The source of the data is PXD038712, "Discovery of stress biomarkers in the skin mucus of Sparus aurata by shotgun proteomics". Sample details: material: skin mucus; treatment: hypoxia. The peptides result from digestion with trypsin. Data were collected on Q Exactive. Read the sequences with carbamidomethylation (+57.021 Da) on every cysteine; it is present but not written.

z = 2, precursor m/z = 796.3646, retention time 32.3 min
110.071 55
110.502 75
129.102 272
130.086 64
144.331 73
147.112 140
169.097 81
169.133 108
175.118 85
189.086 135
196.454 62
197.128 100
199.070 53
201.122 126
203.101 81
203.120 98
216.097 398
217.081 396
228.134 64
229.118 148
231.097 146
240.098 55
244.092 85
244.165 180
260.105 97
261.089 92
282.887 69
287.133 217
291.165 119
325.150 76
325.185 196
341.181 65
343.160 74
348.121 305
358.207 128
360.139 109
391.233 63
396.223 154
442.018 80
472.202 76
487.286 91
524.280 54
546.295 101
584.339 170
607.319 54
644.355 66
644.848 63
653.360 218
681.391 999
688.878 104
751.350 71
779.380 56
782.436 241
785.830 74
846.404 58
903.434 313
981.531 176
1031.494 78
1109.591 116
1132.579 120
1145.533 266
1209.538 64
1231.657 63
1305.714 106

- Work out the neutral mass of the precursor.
  1590.715 Da [(m/z − 1.00728) × 2].

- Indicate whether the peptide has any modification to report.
  No, there is none to report.

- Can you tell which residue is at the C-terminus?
  The residue is lysine (K).

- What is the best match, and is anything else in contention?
  SEMVNQGCTNINPK
Chance of being right: 99%

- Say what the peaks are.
  * 129.10 = y1-H2O
* 130.09 = y1-NH3
* 147.11 = y1
* 189.09 = a2
* 199.07 = b2-H2O
* 217.08 = b2
* 244.17 = y2
* 325.19 = internal-INP
* 341.18 = y3-NH3
* 348.12 = b3
* 358.21 = y3
* 846.40 = y7
* 903.43 = y8
* 1031.49 = y9
* 1145.53 = y10